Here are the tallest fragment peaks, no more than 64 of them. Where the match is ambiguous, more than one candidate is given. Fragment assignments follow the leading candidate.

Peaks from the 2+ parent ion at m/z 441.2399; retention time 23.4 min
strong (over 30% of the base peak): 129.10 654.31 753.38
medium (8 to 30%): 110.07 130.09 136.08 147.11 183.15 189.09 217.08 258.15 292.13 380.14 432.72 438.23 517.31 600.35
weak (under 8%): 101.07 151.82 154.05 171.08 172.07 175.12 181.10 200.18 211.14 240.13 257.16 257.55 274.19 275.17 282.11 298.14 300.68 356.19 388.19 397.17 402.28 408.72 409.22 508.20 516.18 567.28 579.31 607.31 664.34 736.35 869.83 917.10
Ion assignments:
- 147.11: y1 +K
- 275.17: y2 +Q
- 438.23: y3 +Y
- 567.28: y4 +E
- 654.31: y5 +S
- 753.38: y6 +V
- 129.10: y1-H2O
- 130.09: y1-NH3
- 257.16: y2-H2O
- 258.15: y2-NH3
- 736.35: y6-NH3
- 211.14: b2-NH3
- 200.18: a2
- 432.72: precursor-NH3²⁺
- 380.14: internal-SEY
- 508.20: internal-SEYQ
- 101.07: imm Q
- 136.08: imm Y
Putative peptide: KVSEYQK - near certain
Chemical formula: C39H64N10O13
Monoisotopic mass: 880.4654 Da
Precursor mass error: -0.2 ppm
Neutral mass: 880.465 Da
Residues the ladder does not order: none

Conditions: Enzyme used for proteolysis: trypsin. The mass spectrometer used was Q Exactive, with HCD as the fragmentation method.